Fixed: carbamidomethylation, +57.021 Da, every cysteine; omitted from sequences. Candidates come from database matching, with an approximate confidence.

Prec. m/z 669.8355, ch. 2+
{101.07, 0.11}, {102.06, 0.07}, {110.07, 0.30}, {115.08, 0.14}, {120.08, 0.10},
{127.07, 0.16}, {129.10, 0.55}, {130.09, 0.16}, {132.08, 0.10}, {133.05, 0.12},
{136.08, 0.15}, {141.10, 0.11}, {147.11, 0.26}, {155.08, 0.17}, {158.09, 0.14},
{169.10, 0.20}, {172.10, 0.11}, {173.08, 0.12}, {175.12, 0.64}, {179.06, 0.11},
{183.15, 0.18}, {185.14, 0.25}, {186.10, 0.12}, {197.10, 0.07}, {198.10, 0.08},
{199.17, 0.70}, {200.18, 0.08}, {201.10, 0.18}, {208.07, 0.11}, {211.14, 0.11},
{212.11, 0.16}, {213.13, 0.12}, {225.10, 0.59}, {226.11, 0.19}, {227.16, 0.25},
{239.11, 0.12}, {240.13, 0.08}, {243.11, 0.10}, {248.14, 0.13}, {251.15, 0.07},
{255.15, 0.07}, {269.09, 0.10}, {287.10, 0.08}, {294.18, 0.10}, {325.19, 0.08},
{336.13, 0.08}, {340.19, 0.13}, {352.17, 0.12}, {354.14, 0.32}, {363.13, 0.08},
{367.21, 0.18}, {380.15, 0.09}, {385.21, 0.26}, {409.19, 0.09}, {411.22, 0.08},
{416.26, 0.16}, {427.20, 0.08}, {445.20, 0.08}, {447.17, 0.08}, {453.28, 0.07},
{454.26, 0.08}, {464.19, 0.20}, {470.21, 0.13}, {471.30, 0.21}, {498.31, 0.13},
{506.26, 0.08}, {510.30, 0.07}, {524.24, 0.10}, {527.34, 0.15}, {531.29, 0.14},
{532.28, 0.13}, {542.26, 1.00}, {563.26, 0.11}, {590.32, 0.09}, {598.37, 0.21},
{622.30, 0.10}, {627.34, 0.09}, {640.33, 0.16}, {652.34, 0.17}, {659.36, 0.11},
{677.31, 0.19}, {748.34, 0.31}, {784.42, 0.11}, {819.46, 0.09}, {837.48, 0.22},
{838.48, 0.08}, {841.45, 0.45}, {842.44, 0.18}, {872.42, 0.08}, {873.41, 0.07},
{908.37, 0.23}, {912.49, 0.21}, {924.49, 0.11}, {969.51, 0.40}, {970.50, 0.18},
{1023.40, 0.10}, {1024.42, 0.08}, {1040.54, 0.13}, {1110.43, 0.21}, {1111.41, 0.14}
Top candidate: GSGPAGAGGEAPAALR
ID confidence: probable
Mods: none
Molecular formula: C55H91N19O20
Theoretical neutral mass: 1337.6688 Da
Intensity explained: 16%
Bond coverage: 8 of 15
Neutral mass: 1337.656 Da
Peak identities: 102.06 [imm. E], 158.09 [y1-NH3], 175.12 [y1], 409.19 [b6-H2O], 427.20 [b6], 510.30 [y5-NH3], 527.34 [y5], 598.37 [y6], 784.42 [y8], 841.45 [y9], 912.49 [y10], 969.51 [y11], 1040.54 [y12]

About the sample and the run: Sample source (organism): Mus musculus. Recorded for this sample: strain: C57BL/6J; material: retina; extract: global proteome (no glycan enrichment). Proteins were digested with trypsin. The measurements were made on LTQ Orbitrap Velos.